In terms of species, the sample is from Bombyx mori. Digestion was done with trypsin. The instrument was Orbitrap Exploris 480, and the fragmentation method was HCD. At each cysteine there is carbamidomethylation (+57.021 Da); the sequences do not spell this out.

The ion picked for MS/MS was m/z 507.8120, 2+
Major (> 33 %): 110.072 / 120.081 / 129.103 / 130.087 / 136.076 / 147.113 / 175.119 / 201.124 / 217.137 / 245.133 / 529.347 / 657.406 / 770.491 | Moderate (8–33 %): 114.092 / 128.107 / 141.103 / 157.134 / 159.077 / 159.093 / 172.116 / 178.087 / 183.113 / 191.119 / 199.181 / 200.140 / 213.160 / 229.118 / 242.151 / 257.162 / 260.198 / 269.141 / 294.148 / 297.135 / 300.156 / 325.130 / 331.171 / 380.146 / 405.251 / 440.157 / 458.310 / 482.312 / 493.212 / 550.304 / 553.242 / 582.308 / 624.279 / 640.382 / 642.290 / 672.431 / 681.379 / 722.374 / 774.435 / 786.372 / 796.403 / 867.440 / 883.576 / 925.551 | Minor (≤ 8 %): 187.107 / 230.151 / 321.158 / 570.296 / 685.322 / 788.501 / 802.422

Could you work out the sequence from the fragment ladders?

Since the precursor at m/z 507.8120 has charge 2+, its neutral mass is 1013.609 Da.

Take water plus a proton (19.018) as the start and read the y series from the C-terminus:
y1 175.119: +156.101 = R
y ion 458.310: +283.191 = a gap, not read here
y ion 529.347: +71.037 = A
y ion 657.406: +128.059 = Q
y ion 770.491: +113.085 = L/I
y ion 883.576: +113.085 = L/I
Step from the last y ion to MH+: 131.04 = M

The steps fix MLLQA[283.191 Da]R, where a mass stands for residues that they leave open. L = Leu or Ile.

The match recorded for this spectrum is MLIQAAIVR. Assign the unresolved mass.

AIV accounts for the 283.191 gap (calc. 283.190).
Peptide mass: 1013.606 Da (calculated).

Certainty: high, 99%
Peak identities: 175.119 y1 | 458.310 y4 | 529.347 y5 | 657.406 y6 | 770.491 y7 | 883.576 y8 | 245.133 b2 | 257.162 y2-NH3 | 640.382 y6-NH3 | 217.137 a2
Apparently also in the isolation window: FADVMIYR (2+, m/z 507.76): 582.308 y4 | 681.379 y5 | 796.403 y6 | 867.440 y7